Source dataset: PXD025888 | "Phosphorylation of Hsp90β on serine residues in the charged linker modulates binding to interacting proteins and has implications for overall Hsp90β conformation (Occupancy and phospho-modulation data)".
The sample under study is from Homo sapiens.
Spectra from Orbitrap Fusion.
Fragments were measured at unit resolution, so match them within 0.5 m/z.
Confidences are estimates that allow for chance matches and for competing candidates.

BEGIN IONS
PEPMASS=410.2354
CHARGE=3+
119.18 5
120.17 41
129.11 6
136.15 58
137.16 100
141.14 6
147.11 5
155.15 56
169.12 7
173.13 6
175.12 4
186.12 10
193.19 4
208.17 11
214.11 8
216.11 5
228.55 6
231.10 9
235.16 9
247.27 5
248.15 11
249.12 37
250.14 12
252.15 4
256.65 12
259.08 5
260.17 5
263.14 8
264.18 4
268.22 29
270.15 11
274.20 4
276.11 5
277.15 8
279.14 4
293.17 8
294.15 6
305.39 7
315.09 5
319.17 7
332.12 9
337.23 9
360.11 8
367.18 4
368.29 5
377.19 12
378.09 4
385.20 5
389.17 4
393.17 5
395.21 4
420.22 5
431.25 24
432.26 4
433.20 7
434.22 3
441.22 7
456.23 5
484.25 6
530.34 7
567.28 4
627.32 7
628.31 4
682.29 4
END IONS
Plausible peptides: {"AK[Label:13C(6)15N(2)]EFTNVYIK[Label:13C(6)15N(2)]": "near certain, 99%"}
PTMs: a heavy SILAC label on K2 and a heavy SILAC label on K10; Theoretical neutral mass: 1227.6834 Da; Explained intensity: 51%; Bonds covered: 8 of 9; Precursor neutral mass: 1227.684 Da; Order not shown by the fragments: A1-K2
Identified fragments: y1 at 155.15, y2 at 268.22, y3 at 431.25, y4 at 530.34, b2 at 208.17, b3 at 337.23, b4 at 484.25, b5++ at 293.17, y1-H2O at 137.16, b3-H2O at 319.17, imm. F at 120.17, imm. Y at 136.15, y3 13C at 432.26